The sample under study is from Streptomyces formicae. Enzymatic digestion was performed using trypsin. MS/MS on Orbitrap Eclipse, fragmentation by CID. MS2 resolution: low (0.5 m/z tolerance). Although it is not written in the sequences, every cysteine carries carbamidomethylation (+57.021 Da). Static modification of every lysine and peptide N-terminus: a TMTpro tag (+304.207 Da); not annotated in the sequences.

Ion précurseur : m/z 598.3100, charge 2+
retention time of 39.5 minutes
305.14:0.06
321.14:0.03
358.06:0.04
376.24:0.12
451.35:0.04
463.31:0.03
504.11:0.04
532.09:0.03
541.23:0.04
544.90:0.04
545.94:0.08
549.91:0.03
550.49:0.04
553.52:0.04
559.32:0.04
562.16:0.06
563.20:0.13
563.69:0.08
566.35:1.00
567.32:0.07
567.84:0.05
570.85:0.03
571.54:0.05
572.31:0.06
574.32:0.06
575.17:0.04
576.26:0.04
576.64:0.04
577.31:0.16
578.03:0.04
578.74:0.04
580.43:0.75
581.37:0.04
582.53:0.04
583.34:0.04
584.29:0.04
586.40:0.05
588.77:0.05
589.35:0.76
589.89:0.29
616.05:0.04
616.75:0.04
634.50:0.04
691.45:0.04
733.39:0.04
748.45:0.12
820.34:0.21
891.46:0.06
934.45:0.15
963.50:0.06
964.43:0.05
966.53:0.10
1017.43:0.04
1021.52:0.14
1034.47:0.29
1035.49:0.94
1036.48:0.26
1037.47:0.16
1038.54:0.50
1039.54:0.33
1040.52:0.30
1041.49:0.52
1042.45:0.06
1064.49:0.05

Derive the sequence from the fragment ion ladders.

The precursor's neutral mass is 1194.605 Da, given m/z 598.3100 and charge 2+.

In the b series, reading runs from the N-terminus and begins at a proton (1.007):
b1 376.24: +375.23 = A with the terminal +304.21
b2 463.31: +87.07 = S
b3 577.31: +114.00 = N
b? 691.45: +114.14 = a gap consistent with N, or G + G
b? 748.45: +57.00 = G
b? 934.45: +186.00 = W
b? 1021.52: +87.07 = S
Spacing between the final b ion and MH+ minus water: 156.08 = R

The steps fix ASN<114.14>GWSR, where a mass stands for residues that they leave open.

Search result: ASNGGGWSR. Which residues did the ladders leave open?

114.14: GG, 114.043 by calculation
Whole peptide: calculated 1194.607 Da, measured 1194.605.

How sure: 0.99
Fragment assignments:
ion	m/z
y7+	733.39
y8+ +S	820.34
b1+ +A	376.24
b2+ +S	463.31
b3+ +N	577.31
b5+ +GG	691.45
b6+ +G	748.45
b7+ +W	934.45
b8+ +S	1021.52
b3-H2O+	559.32
precursor-H2O++	589.35